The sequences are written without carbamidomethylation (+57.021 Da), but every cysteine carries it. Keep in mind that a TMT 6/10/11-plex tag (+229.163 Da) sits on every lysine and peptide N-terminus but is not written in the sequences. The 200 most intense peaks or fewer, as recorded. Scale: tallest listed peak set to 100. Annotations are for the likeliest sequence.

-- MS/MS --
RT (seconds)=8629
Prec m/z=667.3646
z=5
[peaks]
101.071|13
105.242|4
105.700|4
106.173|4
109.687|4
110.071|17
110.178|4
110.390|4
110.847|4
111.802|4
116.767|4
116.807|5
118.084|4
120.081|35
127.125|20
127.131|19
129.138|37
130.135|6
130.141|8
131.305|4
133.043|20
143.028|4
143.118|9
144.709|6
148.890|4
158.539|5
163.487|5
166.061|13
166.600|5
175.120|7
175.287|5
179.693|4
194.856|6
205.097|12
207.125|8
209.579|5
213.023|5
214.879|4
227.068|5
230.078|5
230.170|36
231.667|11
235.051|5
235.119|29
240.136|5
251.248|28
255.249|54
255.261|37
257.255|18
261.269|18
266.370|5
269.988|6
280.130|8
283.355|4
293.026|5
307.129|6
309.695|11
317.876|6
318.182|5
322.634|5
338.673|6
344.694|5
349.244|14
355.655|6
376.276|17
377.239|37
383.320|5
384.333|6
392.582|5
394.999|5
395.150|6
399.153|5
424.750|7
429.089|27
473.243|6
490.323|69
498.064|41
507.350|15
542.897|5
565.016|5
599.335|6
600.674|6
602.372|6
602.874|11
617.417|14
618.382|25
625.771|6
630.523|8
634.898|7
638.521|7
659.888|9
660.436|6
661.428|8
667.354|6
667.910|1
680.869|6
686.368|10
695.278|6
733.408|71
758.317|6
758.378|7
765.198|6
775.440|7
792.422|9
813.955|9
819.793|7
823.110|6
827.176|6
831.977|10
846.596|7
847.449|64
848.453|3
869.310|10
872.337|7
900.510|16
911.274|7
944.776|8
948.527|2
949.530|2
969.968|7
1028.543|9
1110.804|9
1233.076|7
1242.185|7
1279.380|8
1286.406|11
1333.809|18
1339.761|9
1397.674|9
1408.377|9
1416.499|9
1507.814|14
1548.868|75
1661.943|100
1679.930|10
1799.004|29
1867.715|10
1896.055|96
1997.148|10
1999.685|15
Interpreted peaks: 101.07 -> Q immonium, 110.07 -> H immonium, 120.08 -> F immonium, 127.13 -> reporter ion, 127.13 -> reporter ion, 129.14 -> reporter ion, 130.14 -> reporter ion, 130.14 -> reporter ion, 133.04 -> C(cam) immonium, 205.10 -> int. FG, 207.13 -> int. PH-CO, 230.08 -> int. DN, 230.17 -> intact tag, 235.12 -> int. PH, 318.18 -> int. IFG, 349.24 -> a1, 376.28 -> y1, 377.24 -> b1, 395.15 -> int. CPH, 490.32 -> b2, 602.37 -> y6²⁺, 617.42 -> y3, 618.38 -> b3, 659.89 -> y7²⁺, 733.41 -> b4, 847.45 -> b5, 848.45 -> b5 M+1, 948.53 -> y12²⁺, 1028.54 -> y13²⁺, 1548.87 -> y9, 1661.94 -> y10, 1799.00 -> y11, 1896.06 -> y12
Candidates:
#1 FIQDNIFGICPHLTEDNKDQLK (prob. 99%)
Modified residues: only the fixed ones; Molecular formula: C141[13C]12H241N34[15N]3O43S; Theoretical neutral mass: 3331.7843 Da; Precursor error: +0.7 ppm; Share of listed intensity explained: 50%; Bond coverage: 14 of 21; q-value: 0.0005; Measured neutral mass: 3331.787 Da; Order not shown by the fragments: I6-I9, T14-E15, N17-D19, Q20-L21

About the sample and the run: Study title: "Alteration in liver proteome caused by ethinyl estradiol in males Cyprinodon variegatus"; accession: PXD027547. This sample is of Cyprinodon variegatus origin. Recorded for this sample: run type: fraction series; material: liver; sex: male; TMT mix: 5 ethinyl estradiol 100 ng/L pools and 5 solvent control (DMSO) pools; time: 7 days exposure. Protein digestion was performed with trypsin. Measured on LTQ Orbitrap Elite.